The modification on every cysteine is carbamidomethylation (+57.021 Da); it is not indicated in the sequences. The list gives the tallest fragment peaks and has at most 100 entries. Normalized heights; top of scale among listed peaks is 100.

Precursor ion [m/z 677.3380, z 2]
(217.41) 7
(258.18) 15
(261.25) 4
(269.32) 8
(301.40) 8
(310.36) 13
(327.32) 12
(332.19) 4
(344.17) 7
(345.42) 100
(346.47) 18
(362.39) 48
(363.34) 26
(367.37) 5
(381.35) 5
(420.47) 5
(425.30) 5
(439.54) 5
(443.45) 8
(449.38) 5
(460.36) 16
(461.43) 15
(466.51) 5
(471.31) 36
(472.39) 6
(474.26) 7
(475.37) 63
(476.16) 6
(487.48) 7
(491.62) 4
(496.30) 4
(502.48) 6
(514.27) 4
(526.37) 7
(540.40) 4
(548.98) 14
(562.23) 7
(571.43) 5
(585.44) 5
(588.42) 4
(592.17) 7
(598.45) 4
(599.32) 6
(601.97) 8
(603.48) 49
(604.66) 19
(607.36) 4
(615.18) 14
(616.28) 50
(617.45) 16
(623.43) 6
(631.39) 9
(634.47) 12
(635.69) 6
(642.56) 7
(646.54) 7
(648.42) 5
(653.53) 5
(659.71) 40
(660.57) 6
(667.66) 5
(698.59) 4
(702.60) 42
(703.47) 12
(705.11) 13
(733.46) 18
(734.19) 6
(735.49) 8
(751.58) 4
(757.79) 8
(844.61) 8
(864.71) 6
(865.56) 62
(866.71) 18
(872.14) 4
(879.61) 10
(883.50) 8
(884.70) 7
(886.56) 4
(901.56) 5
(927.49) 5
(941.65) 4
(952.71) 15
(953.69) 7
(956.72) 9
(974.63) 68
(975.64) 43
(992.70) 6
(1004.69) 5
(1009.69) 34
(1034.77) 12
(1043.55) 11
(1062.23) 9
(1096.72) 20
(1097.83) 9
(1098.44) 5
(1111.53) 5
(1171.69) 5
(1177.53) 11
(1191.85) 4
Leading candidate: EQSGSYVQISQK (very high)
Calculated mass: 1352.6572 Da
Bond coverage: 8 of 11
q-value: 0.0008
Observed mass: 1352.661 Da
Identified fragments:
b2: 258.18
b3-H2O: 327.32
b3: 345.42
y3: 362.39
b5-H2O: 471.31
y4: 475.37
y10++: 548.98
y5-H2O: 585.44
y5: 603.48
y5 M+1: 604.66
b6-H2O: 634.47
y6: 702.60
y6 M+1: 703.47
b7-H2O: 733.46
b7: 751.58
y7: 865.56
y7 M+1: 866.71
b8: 879.61
y8: 952.71
y8 M+1: 953.69
b9-H2O: 974.63
b9-H2O M+1: 975.64
y9: 1009.69
y10: 1096.72
y10 M+1: 1097.83

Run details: Sample species: Bombyx mori. Sample conditions: strain: BmN4; material: cell lysate; extract: anti-Ago3 immunoprecipitate. Digestion protease: trypsin. The spectra come from LTQ Orbitrap Velos, and fragmentation was by CID. Fragments were measured at unit resolution, so match them within 0.5 m/z.